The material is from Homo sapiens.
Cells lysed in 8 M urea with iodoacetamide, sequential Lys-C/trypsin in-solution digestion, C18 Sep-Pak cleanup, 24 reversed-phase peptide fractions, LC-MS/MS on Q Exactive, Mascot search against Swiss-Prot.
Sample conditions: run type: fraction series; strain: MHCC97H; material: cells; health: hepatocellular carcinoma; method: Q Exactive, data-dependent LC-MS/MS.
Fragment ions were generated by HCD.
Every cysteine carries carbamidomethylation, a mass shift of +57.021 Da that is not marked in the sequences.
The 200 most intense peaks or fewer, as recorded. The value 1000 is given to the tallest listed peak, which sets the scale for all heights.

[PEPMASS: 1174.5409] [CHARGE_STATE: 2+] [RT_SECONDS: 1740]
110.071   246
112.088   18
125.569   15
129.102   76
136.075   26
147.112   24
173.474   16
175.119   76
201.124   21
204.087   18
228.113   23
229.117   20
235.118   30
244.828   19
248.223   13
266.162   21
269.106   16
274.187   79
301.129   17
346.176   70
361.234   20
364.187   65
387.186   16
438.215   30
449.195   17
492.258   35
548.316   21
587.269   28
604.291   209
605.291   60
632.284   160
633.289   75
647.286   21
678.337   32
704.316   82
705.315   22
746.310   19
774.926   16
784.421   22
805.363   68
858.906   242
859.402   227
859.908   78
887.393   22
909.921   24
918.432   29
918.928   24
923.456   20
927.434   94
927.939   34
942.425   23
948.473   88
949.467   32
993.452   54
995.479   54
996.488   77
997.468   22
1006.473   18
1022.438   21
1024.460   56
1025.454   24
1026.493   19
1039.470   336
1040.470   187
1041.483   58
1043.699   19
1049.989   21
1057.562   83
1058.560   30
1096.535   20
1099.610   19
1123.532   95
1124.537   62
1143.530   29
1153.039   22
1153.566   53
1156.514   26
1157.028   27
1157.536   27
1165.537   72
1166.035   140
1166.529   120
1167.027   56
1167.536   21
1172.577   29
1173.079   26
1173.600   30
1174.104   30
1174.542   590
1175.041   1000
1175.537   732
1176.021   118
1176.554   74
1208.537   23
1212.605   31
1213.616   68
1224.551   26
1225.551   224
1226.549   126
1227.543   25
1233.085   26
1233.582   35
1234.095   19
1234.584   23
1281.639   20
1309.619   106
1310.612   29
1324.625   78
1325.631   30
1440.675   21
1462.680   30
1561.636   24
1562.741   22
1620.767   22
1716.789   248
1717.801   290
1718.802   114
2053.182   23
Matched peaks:
175.119  y1
449.195  y3
647.286  y5
704.316  y6
805.363  y7
942.425  y8
1039.470  y9
1225.551  y10
1324.625  y11
1562.741  y13
1716.789  y15
858.906  y15(2+)
927.434  y16(2+)
364.187  b3
632.284  b5
887.393  b8
1024.460  b9
1123.532  b10
1309.619  b11
1022.438  y9-NH3
1208.537  y10-NH3
918.432  y16-H2O(2+)
346.176  b3-H2O
1006.473  b9-H2O
604.291  a5
1165.537  precursor-H2O(2+)
1166.035  precursor-NH3(2+)
1174.542  precursor(2+)
201.124  internal-SI
235.118  internal-HP
269.106  internal-MH
492.258  internal-PGTHV
678.337  internal-PGTHVW
110.071  immonium H
112.088  immonium R-NH3
136.075  immonium Y
605.291  a5 M+1
633.289  b5 M+1
705.315  y6 M+1
859.402  y15(2+) M+1
859.908  y15(2+) M+2
918.928  y16-H2O(2+) M+1
927.939  y16(2+) M+1
1040.470  y9 M+1
1041.483  y9 M+2
1124.537  b10 M+1
1166.529  precursor-NH3(2+) M+1
1167.027  precursor-NH3(2+) M+2
1167.536  precursor-NH3(2+) M+3
1175.041  precursor(2+) M+1
1175.537  precursor(2+) M+2
1226.549  y10 M+1
1227.543  y10 M+2
1310.612  b11 M+1
1325.631  y11 M+1
1717.801  y15 M+1
1718.802  y15 M+2
Suggested sequence: YSIMHPGTHVWPHTGPTNCR [99%]
Theoretical neutral mass: 2347.0739 Da | Error: -2.8 ppm | Matched intensity: 78% | Cleavages seen: 14 of 19 | From protein: Aspartyl/asparaginyl beta-hydroxylase (ASPH, Q12797) | Location: 667-686 | Taxon: Homo sapiens | Observed mass: 2347.067 Da